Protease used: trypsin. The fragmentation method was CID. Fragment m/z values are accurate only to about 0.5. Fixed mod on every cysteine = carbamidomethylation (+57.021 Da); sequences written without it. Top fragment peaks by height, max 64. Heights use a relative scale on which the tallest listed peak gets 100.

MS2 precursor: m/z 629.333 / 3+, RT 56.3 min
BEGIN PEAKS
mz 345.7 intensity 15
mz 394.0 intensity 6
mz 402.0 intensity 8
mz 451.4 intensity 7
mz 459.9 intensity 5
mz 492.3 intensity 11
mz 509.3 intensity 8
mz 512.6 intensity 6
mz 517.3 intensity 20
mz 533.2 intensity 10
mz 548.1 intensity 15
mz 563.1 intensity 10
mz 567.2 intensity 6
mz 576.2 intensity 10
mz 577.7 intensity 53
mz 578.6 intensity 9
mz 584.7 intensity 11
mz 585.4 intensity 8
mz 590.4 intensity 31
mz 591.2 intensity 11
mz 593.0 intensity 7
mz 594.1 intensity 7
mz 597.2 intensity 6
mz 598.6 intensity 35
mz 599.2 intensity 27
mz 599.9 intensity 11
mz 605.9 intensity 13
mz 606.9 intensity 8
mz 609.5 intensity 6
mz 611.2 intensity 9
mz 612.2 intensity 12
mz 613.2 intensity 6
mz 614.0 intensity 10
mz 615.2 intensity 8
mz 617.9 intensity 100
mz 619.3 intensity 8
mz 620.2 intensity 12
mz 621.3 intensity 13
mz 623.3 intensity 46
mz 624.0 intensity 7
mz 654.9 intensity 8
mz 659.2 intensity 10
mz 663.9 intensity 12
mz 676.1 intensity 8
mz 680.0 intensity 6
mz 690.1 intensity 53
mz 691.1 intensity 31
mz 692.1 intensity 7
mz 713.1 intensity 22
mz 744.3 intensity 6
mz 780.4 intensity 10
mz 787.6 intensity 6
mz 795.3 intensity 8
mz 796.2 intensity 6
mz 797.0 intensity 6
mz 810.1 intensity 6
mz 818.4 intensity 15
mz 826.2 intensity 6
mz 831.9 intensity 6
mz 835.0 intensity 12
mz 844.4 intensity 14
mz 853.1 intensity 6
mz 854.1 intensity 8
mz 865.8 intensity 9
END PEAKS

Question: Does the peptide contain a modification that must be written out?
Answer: No modifications to list.

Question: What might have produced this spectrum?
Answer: QALHLLQDNYPEFVAK
Match probability: 99%

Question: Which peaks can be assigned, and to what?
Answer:
ion	m/z
b9++	517.3
b5+ or y14+++	563.1
y5-NH3+	576.2
b10++	598.6
y10++	605.9
p-H2O+++	623.3
y6+	690.1
y6+ isotope	691.1
b14++ or y14-H2O++	835.0
y14++	844.4

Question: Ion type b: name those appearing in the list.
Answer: b9 and b10.

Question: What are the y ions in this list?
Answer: y6, y10 and y14.